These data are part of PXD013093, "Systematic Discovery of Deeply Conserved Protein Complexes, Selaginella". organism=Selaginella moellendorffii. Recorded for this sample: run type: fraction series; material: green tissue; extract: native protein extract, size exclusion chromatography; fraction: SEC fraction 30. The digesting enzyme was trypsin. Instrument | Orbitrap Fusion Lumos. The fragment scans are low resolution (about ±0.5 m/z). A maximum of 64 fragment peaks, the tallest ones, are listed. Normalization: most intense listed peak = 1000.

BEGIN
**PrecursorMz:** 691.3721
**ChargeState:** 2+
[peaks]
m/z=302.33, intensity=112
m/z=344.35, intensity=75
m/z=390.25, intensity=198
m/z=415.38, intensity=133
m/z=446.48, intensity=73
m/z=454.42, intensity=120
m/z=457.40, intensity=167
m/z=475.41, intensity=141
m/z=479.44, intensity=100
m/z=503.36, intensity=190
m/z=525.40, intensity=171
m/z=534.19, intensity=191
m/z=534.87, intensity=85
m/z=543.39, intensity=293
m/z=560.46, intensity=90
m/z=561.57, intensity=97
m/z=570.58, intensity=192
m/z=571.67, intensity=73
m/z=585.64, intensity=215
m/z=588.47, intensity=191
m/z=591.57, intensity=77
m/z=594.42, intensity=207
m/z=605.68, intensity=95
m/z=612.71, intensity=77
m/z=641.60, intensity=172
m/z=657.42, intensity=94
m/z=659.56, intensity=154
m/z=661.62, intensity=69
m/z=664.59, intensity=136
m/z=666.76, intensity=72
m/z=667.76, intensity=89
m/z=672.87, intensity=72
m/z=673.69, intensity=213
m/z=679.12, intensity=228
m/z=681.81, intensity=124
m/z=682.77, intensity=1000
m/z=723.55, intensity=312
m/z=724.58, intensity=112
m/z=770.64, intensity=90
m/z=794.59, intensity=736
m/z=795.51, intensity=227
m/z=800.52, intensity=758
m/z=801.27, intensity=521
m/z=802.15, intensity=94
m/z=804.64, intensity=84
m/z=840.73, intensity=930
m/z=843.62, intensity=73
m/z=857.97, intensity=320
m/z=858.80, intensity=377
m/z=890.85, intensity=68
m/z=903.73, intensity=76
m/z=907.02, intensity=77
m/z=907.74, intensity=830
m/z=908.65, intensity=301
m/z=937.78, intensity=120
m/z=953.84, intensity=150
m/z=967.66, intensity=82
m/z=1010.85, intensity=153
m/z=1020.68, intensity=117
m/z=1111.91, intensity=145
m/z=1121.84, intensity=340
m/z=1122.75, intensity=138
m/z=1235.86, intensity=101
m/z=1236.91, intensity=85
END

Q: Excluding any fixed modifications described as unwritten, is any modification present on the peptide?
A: Modifications to report: none.

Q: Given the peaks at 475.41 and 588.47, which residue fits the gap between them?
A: The match is leucine or isoleucine (L/I): gap 113.06, residue mass 113.08.

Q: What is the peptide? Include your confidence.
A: {"FLTILAEDGQFK": 0.99}

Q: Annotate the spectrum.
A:
- 479.44: y4
- 594.42: y5
- 723.55: y6
- 794.59: y7
- 907.74: y8
- 454.42: y8^2
- 1020.68: y9
- 1121.84: y10
- 561.57: y10^2
- 475.41: b4
- 588.47: b5
- 659.56: b6
- 903.73: b8
- 1235.86: b11
- 344.35: b3-H2O
- 457.40: b4-H2O
- 570.58: b5-H2O
- 641.60: b6-H2O
- 770.64: b7-H2O
- 560.46: a5
- 682.77: parent-H2O^2
- 571.67: b5-H2O isotope
- 724.58: y6 isotope
- 795.51: y7 isotope
- 908.65: y8 isotope
- 1122.75: y10 isotope
- 1236.91: b11 isotope

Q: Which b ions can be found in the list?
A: b4, b5, b6, b8 and b11.

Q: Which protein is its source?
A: Uncharacterized protein (SELMODRAFT_161001, D8T4R5), residues 80 to 91 (other genes whose proteins hold it: 1).

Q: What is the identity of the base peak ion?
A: m/z 682.77 represents parent-H2O^2, namely the whole peptide after loss of water.

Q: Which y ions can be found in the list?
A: y4, y5, y6, y7, y8, y9 and y10.